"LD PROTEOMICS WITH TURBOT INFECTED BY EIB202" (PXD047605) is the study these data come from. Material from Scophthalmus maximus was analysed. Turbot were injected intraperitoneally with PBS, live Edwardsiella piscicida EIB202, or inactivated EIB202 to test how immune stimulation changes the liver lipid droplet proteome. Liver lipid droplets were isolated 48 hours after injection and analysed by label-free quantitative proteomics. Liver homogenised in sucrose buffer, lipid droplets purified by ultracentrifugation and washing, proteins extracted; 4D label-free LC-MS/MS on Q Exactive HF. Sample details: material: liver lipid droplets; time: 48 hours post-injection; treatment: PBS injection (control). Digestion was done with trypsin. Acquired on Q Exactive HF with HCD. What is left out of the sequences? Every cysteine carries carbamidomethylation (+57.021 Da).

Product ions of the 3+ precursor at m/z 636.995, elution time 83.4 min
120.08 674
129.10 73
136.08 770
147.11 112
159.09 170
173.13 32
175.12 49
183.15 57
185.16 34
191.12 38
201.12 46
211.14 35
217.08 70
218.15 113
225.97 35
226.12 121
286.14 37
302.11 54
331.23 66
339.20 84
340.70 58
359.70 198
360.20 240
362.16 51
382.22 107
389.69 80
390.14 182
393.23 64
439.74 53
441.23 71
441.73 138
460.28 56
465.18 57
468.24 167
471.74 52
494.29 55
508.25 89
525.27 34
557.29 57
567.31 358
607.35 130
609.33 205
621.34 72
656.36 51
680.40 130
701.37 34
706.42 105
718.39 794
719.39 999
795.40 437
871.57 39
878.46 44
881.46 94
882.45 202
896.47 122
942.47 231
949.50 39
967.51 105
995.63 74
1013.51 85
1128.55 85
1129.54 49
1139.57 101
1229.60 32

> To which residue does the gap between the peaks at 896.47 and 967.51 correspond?
The interval measures 71.04 and matches alanine (A), residue mass 71.04.

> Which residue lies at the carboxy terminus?
Lysine, i.e. K.

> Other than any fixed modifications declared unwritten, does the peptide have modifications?
None.

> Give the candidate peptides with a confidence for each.
PQIEVLTDAFWDYIAK
P(correct): 99%

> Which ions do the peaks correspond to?
immonium Y at 136.08, immonium F at 120.08, y6 at 795.40, b5 at 567.31, y7 at 942.47, y5 at 609.33, immonium W at 159.09, b4 at 468.24, b6 at 680.40, b8 at 896.47, b2 at 226.12, y2 at 218.15, y1 at 147.11, b9 at 967.51, y8 at 1013.51, b3 at 339.20, y6-NH3(2+) at 389.69, y1-H2O at 129.10, internal TD at 217.08, y3 at 331.23, internal WDY at 465.18, y4 at 494.29, internal WD at 302.11, y7(2+) at 471.74, y2-NH3 at 201.12, b8-H2O at 878.46, b9-H2O at 949.50

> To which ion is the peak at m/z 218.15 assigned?
What appears at m/z 218.15 is y2, namely the last 2 residues (AK), charge 1+.

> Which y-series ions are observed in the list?
y1, y2, y3, y4, y5, y6, y7 and y8.

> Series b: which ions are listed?
b2, b3, b4, b5, b6, b8 and b9.